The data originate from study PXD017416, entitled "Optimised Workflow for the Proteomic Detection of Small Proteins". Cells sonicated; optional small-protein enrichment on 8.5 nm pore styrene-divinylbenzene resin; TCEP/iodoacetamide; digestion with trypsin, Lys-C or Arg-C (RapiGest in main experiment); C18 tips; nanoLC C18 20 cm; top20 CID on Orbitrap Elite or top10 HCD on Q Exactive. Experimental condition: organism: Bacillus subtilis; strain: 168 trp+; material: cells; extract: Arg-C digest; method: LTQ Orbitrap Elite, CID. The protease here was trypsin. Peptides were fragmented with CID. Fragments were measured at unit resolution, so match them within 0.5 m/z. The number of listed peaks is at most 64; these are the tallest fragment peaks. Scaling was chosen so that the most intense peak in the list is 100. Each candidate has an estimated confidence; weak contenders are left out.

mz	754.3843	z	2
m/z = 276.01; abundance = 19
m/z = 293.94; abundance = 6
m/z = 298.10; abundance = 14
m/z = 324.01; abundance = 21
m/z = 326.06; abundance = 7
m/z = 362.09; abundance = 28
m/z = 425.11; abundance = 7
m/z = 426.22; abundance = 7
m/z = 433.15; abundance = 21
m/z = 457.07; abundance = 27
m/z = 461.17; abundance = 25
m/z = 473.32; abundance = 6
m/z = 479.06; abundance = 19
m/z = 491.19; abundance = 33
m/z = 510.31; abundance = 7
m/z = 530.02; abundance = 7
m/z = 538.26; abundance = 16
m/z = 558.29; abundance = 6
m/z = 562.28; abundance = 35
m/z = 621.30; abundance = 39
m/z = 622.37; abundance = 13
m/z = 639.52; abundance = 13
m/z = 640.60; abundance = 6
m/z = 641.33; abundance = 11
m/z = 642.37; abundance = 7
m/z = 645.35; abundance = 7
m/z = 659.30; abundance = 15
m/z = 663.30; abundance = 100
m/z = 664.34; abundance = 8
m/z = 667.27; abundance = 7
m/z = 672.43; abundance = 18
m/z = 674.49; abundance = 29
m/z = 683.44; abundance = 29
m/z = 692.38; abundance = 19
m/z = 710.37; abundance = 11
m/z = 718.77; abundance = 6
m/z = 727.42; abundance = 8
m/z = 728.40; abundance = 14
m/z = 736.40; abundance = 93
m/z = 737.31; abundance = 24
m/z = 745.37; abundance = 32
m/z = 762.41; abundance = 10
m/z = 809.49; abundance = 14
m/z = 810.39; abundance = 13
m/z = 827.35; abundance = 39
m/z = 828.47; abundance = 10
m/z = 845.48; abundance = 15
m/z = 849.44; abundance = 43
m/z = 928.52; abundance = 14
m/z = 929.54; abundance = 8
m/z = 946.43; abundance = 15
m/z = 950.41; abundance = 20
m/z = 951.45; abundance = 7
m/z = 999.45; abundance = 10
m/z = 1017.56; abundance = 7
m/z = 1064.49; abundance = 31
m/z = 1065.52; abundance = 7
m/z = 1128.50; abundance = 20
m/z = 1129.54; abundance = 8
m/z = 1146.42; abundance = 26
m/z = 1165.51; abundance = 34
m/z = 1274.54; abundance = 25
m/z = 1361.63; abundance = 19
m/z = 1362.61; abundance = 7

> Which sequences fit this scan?
AASLTNTSVTAEKSQ
P(correct): 0.99
Runners-up: -

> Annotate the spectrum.
663.30: y6 | 849.44: y8 | 827.35: b9-H2O | 562.28: y5 | 1165.51: y11 | 491.19: y4 | 745.37: p-H2O^2 | 1064.49: y10 | 683.44: y13^2 | 674.49: y13-H2O^2 | 362.09: y3 | 1146.42: b12 | 1274.54: b13 | 950.41: y9 | 1128.50: b12-H2O | 1361.63: b14 | 845.48: b9 | 659.30: b7 | 946.43: b10 | 928.52: b10-H2O | 728.40: b8-H2O | 641.33: b7-H2O | 828.47: b9-H2O isotope | 762.41: y7 | 999.45: b11-H2O | 664.34: y6 isotope | 1129.54: b12-H2O isotope | 1362.61: b14 isotope | 951.45: y9 isotope | 1017.56: b11 | 425.11: y8^2 | 645.35: y6-H2O | 1065.52: y10 isotope | 718.77: y14^2 | 558.29: b6 | 473.32: y4-H2O

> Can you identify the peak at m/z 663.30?
m/z 663.30 is identified as y6, representing the last 6 residues (TAEKSQ), charge 1+.

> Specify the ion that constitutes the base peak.
Assignment for m/z 663.30: y6, i.e. the last 6 residues (TAEKSQ), charge 1+.

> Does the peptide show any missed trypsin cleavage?
1 found, after K13.

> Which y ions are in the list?
y3, y4, y5, y6, y7, y8, y9, y10, y11, y13 and y14.